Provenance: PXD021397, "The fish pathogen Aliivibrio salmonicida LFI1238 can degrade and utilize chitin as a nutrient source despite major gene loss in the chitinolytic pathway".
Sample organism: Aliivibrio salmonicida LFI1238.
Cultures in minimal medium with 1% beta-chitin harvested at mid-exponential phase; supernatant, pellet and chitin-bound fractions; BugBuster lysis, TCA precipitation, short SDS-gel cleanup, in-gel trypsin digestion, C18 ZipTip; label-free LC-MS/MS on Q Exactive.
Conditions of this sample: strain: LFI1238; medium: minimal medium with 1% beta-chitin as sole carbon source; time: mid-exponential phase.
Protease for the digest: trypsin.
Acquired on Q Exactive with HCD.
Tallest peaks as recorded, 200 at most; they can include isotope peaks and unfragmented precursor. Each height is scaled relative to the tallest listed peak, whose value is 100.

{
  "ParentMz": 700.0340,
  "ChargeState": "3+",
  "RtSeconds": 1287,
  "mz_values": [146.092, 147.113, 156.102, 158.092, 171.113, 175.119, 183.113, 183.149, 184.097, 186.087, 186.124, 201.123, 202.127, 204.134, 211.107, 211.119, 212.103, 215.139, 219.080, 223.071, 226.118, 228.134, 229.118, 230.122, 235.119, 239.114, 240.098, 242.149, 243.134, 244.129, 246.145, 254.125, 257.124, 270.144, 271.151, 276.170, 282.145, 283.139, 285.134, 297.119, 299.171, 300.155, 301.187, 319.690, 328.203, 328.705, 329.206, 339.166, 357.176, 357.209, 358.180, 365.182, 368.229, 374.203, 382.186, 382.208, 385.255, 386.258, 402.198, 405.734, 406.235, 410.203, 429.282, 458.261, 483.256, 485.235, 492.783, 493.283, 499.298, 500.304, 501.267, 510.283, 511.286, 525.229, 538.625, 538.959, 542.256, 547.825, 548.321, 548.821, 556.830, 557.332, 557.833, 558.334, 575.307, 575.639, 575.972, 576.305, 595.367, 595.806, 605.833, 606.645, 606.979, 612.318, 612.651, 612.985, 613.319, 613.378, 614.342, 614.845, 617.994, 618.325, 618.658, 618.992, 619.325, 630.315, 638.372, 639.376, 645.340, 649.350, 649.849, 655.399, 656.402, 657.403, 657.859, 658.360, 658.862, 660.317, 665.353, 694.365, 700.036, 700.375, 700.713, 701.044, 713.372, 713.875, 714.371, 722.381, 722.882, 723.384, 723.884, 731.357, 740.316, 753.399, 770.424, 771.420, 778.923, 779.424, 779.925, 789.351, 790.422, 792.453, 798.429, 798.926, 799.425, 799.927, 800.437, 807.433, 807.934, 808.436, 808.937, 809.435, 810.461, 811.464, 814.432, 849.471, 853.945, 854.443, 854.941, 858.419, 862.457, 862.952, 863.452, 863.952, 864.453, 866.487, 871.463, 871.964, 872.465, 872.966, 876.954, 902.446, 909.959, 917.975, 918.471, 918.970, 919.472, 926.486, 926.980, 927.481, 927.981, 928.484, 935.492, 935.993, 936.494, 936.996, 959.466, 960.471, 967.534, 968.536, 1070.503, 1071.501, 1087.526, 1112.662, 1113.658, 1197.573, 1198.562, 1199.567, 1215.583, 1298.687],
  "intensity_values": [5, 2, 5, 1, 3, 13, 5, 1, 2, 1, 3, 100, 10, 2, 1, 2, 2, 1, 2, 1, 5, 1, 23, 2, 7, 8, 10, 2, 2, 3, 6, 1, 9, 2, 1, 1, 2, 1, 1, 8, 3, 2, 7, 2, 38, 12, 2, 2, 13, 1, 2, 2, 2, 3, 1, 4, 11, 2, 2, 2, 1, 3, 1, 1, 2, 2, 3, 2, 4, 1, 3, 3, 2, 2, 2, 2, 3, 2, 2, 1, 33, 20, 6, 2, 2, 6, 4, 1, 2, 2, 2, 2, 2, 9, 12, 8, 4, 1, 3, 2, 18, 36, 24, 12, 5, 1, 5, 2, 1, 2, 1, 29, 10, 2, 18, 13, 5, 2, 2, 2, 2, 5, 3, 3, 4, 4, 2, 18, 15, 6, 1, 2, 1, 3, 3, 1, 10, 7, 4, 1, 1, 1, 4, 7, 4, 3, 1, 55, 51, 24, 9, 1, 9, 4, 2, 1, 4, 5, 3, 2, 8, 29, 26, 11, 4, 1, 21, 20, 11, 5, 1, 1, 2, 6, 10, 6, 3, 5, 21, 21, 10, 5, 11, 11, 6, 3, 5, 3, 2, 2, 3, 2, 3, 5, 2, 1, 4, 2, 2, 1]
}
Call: DIQQGLESDKTLDNRPIR
Confidence: secure, 99%
PTMs: none
Monoisotopic mass: 2097.0814 Da
Precursor mass error: -0.6 ppm
Share of listed intensity explained: 71%
Order not fixed by the main ion series: D1-I2, N14-R15, P16-I17
Peak labels: 175.119 y1; 385.255 y3; 655.399 y5; 328.203 y5(2+); 770.424 y6; 492.783 y8(2+); 1112.662 y9; 556.830 y9(2+); 614.342 y10(2+); 657.859 y11(2+); 722.381 y12(2+); 778.923 y13(2+); 807.433 y14(2+); 871.463 y15(2+); 935.492 y16(2+); 229.118 b2; 357.176 b3; 485.235 b4; 542.256 b5; 1215.583 b11; 158.092 y1-NH3; 368.229 y3-NH3; 638.372 y5-NH3; 319.690 y5-NH3(2+); 753.399 y6-NH3; 866.487 y7-NH3; 967.534 y8-NH3; 547.825 y9-H2O(2+); 548.321 y9-NH3(2+); 605.833 y10-NH3(2+); 649.350 y11-NH3(2+); 713.372 y12-H2O(2+); 798.429 y14-H2O(2+); 798.926 y14-NH3(2+); 862.457 y15-H2O(2+); 862.952 y15-NH3(2+); 926.486 y16-H2O(2+); 926.980 y16-NH3(2+); 211.107 b2-H2O; 339.166 b3-H2O; 525.229 b5-NH3; 1197.573 b11-H2O; 1198.562 b11-NH3; 201.123 a2; 694.365 p-NH3(3+); 700.036 p(3+); 171.113 internal GL; 186.087 internal QG; 215.139 internal TL; 242.149 internal IQ; 243.134 internal LE; 244.129 internal DK; 257.124 internal QQ; 271.151 internal NR; 282.145 internal GLE-H2O; 299.171 internal QGL; 300.155 internal GLE; 458.261 internal DKTL; 202.127 a2 M+1; 230.122 b2 M+1; 328.705 y5(2+) M+1; 329.206 y5(2+) M+2; 358.180 b3 M+1; 386.258 y3 M+1; 493.283 y8(2+) M+1; 548.821 y9-NH3(2+) M+1; 557.332 y9(2+) M+1; 557.833 y9(2+) M+2; 558.334 y9(2+) M+3; 614.845 y10(2+) M+1; 639.376 y5-NH3 M+1; 649.849 y11-NH3(2+) M+1; 656.402 y5 M+1; 657.403 y5 M+2; 658.360 y11(2+) M+1; 658.862 y11(2+) M+2; 713.875 y12-H2O(2+) M+1; 714.371 y12-H2O(2+) M+2; 722.882 y12(2+) M+1; 723.384 y12(2+) M+2; 723.884 y12(2+) M+3; 779.424 y13(2+) M+1; 779.925 y13(2+) M+2; 799.425 y14-NH3(2+) M+1; 799.927 y14-NH3(2+) M+2; 807.934 y14(2+) M+1; 808.436 y14(2+) M+2; 808.937 y14(2+) M+3; 863.452 y15-NH3(2+) M+1; 863.952 y15-NH3(2+) M+2; 864.453 y15-NH3(2+) M+3; 871.964 y15(2+) M+1; 872.465 y15(2+) M+2; 872.966 y15(2+) M+3; 927.481 y16-NH3(2+) M+1; 927.981 y16-NH3(2+) M+2; 928.484 y16-NH3(2+) M+3; 935.993 y16(2+) M+1; 936.494 y16(2+) M+2; 936.996 y16(2+) M+3; 968.536 y8-NH3 M+1; 1113.658 y9 M+1; 1199.567 b11-NH3 M+1
Probable second peptide in the scan: TGDKVELDGKFVPHFKPGK (3+), giving 147.113 y1; 204.134 y2; 301.187 y3; 402.198 b4; 429.282 y4; 501.267 b5; 810.461 y7; 858.419 b8